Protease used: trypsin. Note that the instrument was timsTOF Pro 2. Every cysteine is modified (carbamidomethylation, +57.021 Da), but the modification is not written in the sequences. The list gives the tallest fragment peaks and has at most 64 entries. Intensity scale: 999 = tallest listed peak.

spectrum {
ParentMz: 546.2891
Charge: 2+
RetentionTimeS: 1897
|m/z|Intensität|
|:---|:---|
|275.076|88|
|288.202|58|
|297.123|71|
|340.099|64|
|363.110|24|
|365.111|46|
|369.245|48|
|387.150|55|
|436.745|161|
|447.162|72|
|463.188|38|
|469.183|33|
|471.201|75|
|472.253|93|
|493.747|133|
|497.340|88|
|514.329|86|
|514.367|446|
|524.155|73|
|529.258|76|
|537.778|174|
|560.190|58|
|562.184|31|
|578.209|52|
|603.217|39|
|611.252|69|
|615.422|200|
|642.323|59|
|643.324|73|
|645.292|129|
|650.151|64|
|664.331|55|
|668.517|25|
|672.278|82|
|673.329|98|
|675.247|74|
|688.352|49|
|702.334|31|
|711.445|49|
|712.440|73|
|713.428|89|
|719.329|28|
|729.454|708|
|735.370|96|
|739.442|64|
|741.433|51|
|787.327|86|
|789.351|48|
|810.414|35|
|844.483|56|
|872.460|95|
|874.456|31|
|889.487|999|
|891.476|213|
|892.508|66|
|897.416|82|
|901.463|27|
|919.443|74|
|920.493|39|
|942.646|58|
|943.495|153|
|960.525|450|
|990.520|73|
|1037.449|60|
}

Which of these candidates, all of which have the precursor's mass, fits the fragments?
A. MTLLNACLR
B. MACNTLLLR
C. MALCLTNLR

MACNTLLLR, candidate B. b and y ions matched to peaks: 2 for A, 8 for B and 3 for C.

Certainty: very high, 99%
Assignments: 889.49 (y7), 729.45 (y6), 960.53 (y8), 514.37 (y4), 615.42 (y5), 537.78 (parent-NH3²⁺), 943.50 (y8-NH3), 872.46 (y7-NH3), 472.25 (y8-NH3²⁺), 497.34 (y4-NH3), 712.44 (y6-NH3), 447.16 (ACNT internal), 288.20 (y2), 560.19 (b5-H2O), 578.21 (b5), 711.45 (y6-H2O), 363.11 (b3)